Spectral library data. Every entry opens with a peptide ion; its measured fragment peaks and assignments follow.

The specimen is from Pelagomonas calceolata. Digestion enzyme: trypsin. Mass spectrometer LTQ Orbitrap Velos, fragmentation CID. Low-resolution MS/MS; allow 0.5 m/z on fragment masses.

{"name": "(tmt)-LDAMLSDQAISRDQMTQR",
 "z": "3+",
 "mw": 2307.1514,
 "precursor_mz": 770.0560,
 "mz_array": [230.09, 316.50, 343.27, 376.26, 458.27, 459.32, 529.39, 574.71, 587.90, 603.68, 632.36, 645.45, 646.34, 647.45, 650.50, 654.47, 658.27, 659.05, 660.40, 661.41, 663.45, 664.41, 665.42, 667.63, 668.75, 671.38, 716.31, 718.95, 738.54, 743.46, 773.54, 774.56, 778.46, 814.79, 823.28, 824.11, 860.60, 874.60, 887.63, 888.60, 890.72, 917.49, 926.07, 926.94, 953.63, 961.63, 962.73, 975.59, 976.59, 977.57, 982.03, 984.05, 1003.74, 1004.54, 1005.54, 1040.60, 1059.32, 1067.69, 1068.61, 1074.63, 1075.79, 1077.14, 1117.62, 1174.72],
 "intensity_array": [7, 4, 7, 5, 25, 6, 8, 9, 12, 6, 5, 10, 8, 4, 4, 8, 6, 32, 25, 10, 33, 11, 5, 100, 8, 8, 5, 8, 10, 5, 9, 5, 5, 5, 9, 57, 8, 5, 8, 8, 6, 7, 25, 30, 14, 4, 4, 44, 18, 6, 8, 20, 4, 13, 6, 9, 6, 11, 12, 5, 24, 55, 5, 5],
 "ion": ["", "", "b(1)", "", "b(2)", "b(2) M+1", "b(3)", "", "b(9)++", "y(10)++", "", "y(5)-H2O", "", "", "", "", "", "", "b(4)", "b(4) M+1", "y(5)", "y(5) M+1", "", "y(11)++", "", "", "", "", "", "", "b(5)", "b(5) M+1", "y(6)", "", "", "", "b(6)", "", "b(14)++", "", "y(15)++", "", "y(16)++", "", "", "", "", "b(7)", "b(7) M+1", "", "", "", "", "y(8)-NH3", "y(8)-NH3 M+1", "", "", "b(17)++", "", "", "", "", "y(9)-NH3", "b(9)"]}
P(correct): 99%

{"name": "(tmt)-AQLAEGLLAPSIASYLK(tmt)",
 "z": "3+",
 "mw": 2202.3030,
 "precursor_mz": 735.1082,
 "mz_array": [280.14, 369.17, 375.18, 376.24, 377.23, 400.28, 438.26, 440.28, 456.78, 457.41, 488.39, 489.38, 490.37, 509.23, 513.44, 542.39, 545.23, 545.84, 548.92, 549.56, 554.48, 590.03, 597.27, 601.30, 602.47, 619.44, 632.31, 646.73, 652.44, 653.40, 672.38, 679.63, 688.60, 697.50, 698.22, 739.50, 740.72, 767.71, 777.01, 792.63, 799.51, 800.54, 803.47, 810.53, 811.51, 848.70, 849.33, 850.36, 858.27, 912.63, 913.62, 914.86, 915.71, 923.96, 1025.68, 1026.66, 1089.67, 1095.63, 1096.71, 1097.71, 1098.72, 1107.72, 1108.73, 1178.72],
 "intensity_array": [7, 7, 3, 52, 5, 4, 6, 3, 21, 4, 5, 100, 17, 3, 48, 3, 5, 4, 56, 6, 36, 10, 3, 10, 3, 3, 6, 3, 21, 7, 4, 3, 70, 14, 3, 6, 3, 17, 11, 5, 14, 3, 5, 29, 8, 19, 97, 4, 13, 21, 7, 61, 4, 4, 31, 13, 5, 4, 77, 30, 3, 27, 11, 4],
 "ion": ["", "", "", "y(1)", "y(1) M+1", "", "", "", "b(7)++", "", "", "y(2)", "y(2) M+1", "", "b(8)++", "b(3)", "", "", "b(9)++", "", "y(8)++", "y(9)++", "", "", "", "", "", "", "y(3)", "y(3) M+1", "", "", "b(12)-H2O++", "b(12)++", "", "y(4)", "", "b(14)-H2O++", "", "", "b(6)", "b(6) M+1", "", "y(5)", "y(5) M+1", "", "b(15)-H2O++", "", "b(15)++", "b(7)", "b(7) M+1", "b(16)++", "", "", "b(8)", "b(8) M+1", "y(8)-H2O", "", "b(9)", "b(9) M+1", "", "y(8)", "y(8) M+1", "y(9)"]}
P(correct): 99%

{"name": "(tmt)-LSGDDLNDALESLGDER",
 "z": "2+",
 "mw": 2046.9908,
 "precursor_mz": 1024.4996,
 "mz_array": [304.07, 343.32, 548.45, 602.38, 603.48, 605.42, 676.33, 704.62, 717.44, 718.41, 760.12, 775.47, 805.49, 830.59, 834.10, 844.63, 881.54, 888.46, 896.20, 920.68, 921.62, 929.83, 931.09, 943.53, 944.51, 958.55, 970.00, 971.65, 989.58, 990.54, 991.73, 993.00, 993.73, 994.68, 1059.63, 1060.59, 1061.72, 1130.50, 1147.74, 1148.68, 1218.73, 1219.87, 1243.73, 1253.79, 1255.71, 1331.77, 1332.97, 1333.87, 1372.81, 1373.88, 1407.84, 1443.81, 1444.95, 1446.84, 1447.83, 1457.98, 1706.19, 1744.95, 1745.94, 1747.00, 1874.05, 1891.28, 1892.20, 1893.11],
 "intensity_array": [11, 7, 7, 32, 9, 28, 18, 12, 50, 12, 6, 12, 7, 7, 8, 11, 7, 7, 7, 9, 9, 100, 11, 7, 8, 10, 18, 8, 55, 35, 9, 17, 13, 6, 54, 24, 9, 14, 11, 8, 13, 10, 6, 14, 6, 30, 14, 6, 14, 8, 7, 17, 10, 20, 16, 11, 8, 33, 22, 12, 7, 18, 7, 6],
 "ion": ["", "b(1)", "", "b(4)", "b(4) M+1", "", "y(6)", "", "b(5)", "b(5) M+1", "", "", "y(7)", "b(6)", "", "y(16)-H2O++", "", "", "", "", "", "", "", "", "b(7)", "", "", "y(9)-H2O", "y(9)", "y(9) M+1", "", "", "", "", "b(8)", "b(8) M+1", "", "", "", "", "y(11)", "y(11) M+1", "b(10)", "", "", "y(12)", "y(12) M+1", "", "b(11)", "b(11) M+1", "", "", "", "y(13)", "y(13) M+1", "", "", "b(15)", "b(15) M+1", "", "b(16)", "", "", ""]}
P(correct): 99%

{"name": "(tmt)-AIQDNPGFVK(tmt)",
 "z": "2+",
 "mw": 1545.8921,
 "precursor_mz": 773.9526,
 "mz_array": [230.16, 273.35, 301.22, 302.27, 376.32, 377.42, 386.39, 414.32, 415.34, 475.39, 476.34, 514.39, 542.43, 543.37, 559.53, 585.53, 622.48, 623.56, 640.53, 656.40, 657.46, 658.41, 659.44, 679.46, 680.50, 695.27, 730.53, 742.27, 743.69, 776.60, 777.55, 872.67, 873.76, 874.79, 889.72, 890.62, 891.65, 892.73, 925.74, 1005.65, 1006.66, 1044.75, 1072.68, 1073.74, 1116.75, 1133.75, 1134.72, 1171.79, 1172.74, 1173.90, 1190.95, 1246.81, 1247.81, 1318.01, 1371.88, 1372.95, 1374.05, 1374.89, 1388.90, 1389.86, 1390.87, 1391.92, 1393.05, 1394.00],
 "intensity_array": [9, 8, 20, 3, 32, 6, 9, 19, 4, 21, 4, 4, 15, 4, 3, 2, 9, 4, 2, 6, 100, 32, 5, 11, 5, 3, 2, 4, 7, 12, 7, 4, 8, 3, 3, 55, 25, 4, 5, 12, 6, 4, 14, 7, 6, 10, 5, 13, 9, 2, 3, 7, 7, 6, 4, 2, 4, 3, 7, 15, 15, 11, 9, 4],
 "ion": ["", "a(1)", "b(1)", "", "y(1)", "y(1) M+1", "a(2)", "b(2)", "b(2) M+1", "y(2)", "y(2) M+1", "a(3)", "b(3)", "b(3) M+1", "", "", "y(3)", "y(3) M+1", "b(4)-NH3", "", "b(4)", "b(4) M+1", "", "y(4)", "y(4) M+1", "", "", "", "", "y(5)", "y(5) M+1", "y(6)-H2O", "", "", "", "y(6)", "y(6) M+1", "", "", "y(7)", "y(7) M+1", "", "b(8)", "b(8) M+1", "y(8)-NH3", "y(8)", "y(8) M+1", "b(9)", "b(9) M+1", "", "", "y(9)", "y(9) M+1", "", "", "", "", "", "", "", "", "", "", ""]}
P(correct): 99%